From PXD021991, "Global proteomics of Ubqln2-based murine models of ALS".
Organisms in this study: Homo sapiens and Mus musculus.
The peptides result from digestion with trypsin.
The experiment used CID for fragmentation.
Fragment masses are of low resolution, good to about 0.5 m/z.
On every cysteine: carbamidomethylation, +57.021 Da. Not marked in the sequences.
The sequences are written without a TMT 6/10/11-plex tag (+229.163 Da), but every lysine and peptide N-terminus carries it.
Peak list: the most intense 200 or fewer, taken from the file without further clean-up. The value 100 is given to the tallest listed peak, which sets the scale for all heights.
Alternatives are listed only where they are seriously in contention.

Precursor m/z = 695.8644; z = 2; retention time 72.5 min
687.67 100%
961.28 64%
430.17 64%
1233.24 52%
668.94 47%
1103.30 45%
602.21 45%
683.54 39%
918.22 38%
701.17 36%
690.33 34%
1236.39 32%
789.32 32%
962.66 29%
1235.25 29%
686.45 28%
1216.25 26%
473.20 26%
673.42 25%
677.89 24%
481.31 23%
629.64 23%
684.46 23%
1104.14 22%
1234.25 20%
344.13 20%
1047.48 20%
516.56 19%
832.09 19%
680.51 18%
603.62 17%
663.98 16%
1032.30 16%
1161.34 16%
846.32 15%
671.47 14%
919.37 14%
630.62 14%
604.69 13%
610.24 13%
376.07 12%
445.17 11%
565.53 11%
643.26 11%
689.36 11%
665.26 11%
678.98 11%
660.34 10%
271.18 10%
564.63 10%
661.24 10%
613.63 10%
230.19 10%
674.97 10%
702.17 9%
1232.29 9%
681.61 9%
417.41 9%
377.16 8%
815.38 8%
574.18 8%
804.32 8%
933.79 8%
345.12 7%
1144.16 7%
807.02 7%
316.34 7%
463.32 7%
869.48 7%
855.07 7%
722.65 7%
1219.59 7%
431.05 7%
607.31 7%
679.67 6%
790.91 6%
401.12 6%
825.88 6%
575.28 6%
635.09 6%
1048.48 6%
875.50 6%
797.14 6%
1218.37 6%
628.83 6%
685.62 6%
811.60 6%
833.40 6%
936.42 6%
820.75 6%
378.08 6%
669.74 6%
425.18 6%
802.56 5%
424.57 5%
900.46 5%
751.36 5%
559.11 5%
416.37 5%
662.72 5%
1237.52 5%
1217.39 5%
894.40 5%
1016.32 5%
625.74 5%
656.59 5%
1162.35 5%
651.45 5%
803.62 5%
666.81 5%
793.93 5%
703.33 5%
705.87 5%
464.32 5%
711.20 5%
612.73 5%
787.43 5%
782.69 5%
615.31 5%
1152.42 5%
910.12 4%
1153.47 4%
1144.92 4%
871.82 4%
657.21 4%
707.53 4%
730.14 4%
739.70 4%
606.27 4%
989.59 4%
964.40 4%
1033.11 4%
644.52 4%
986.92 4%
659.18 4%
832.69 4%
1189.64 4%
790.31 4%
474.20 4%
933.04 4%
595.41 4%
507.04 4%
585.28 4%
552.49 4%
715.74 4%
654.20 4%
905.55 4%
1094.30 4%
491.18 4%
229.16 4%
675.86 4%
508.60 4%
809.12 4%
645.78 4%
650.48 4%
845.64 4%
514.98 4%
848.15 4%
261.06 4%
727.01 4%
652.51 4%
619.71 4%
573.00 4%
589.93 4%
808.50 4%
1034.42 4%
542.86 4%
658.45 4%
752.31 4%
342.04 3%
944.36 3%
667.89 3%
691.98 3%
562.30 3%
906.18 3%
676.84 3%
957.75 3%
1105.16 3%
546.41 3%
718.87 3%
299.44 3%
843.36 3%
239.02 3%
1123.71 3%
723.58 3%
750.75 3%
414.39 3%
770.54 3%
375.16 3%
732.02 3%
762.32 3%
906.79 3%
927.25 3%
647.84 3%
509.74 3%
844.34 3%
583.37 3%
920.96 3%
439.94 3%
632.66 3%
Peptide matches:
- NEEVMEAALR (near certain)
Elemental formula: C55[13C]4H100N15[15N]O20S | Precursor mass error: +1.3 ppm | Matched intensity: 32% | Bonds covered: 8 of 9 | Protein match: Diacylglycerol kinase theta (Dgkq, Q6P5E8) | Location: 321-330 | Precursor neutral mass: 1389.714 Da
Assigned peaks: 344.13 b(1), 430.17 y(4), 431.05 y(4) 13C, 445.17 a(2), 473.20 b(2), 474.20 b(2) 13C, 574.18 a(3), 602.21 b(3), 687.67 prec-NH3²⁺, 690.33 y(6), 701.17 b(4), 702.17 b(4) 13C, 789.32 y(7), 790.31 y(7) 13C, 832.09 b(5), 918.22 y(8), 919.37 y(8) 13C, 961.28 b(6), 1032.30 b(7), 1033.11 b(7) 13C, 1047.48 y(9), 1048.48 y(9) 13C, 1103.30 b(8), 1104.14 b(8) 13C